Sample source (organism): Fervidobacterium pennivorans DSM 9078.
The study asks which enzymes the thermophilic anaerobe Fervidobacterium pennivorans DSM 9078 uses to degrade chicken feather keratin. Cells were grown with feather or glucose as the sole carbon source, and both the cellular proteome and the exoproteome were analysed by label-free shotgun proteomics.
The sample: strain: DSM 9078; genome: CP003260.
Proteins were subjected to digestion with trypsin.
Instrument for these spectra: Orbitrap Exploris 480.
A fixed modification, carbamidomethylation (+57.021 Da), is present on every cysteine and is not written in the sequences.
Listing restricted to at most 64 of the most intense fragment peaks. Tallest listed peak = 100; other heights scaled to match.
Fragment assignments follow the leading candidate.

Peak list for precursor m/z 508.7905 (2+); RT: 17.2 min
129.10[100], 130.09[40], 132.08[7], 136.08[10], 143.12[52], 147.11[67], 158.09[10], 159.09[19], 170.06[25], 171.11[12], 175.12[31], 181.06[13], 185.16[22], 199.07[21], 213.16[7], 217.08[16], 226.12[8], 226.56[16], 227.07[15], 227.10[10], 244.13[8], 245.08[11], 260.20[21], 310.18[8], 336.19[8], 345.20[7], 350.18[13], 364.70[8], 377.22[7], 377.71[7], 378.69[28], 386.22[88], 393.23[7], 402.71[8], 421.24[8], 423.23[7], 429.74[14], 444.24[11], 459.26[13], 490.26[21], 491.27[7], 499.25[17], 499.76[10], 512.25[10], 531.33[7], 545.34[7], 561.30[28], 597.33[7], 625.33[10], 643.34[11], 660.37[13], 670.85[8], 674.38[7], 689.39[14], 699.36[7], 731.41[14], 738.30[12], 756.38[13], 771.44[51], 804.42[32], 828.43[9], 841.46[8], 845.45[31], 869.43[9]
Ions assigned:
175.12  y1
490.26  y4
561.30  y5
689.39  y6
345.20  y6++
804.42  y7
402.71  y7++
459.26  y8++
213.16  b2
158.09  y1-NH3
310.18  b3-H2O
185.16  a2
Sequence: VLDKAVSER
Probability correct: 0.99
Alternatives: none
Bond coverage: 6 of 8
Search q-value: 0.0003
From protein: Transcriptional regulator (Ferpe_0135, H9U9U7)
Protein's organism: Fervidobacterium pennivorans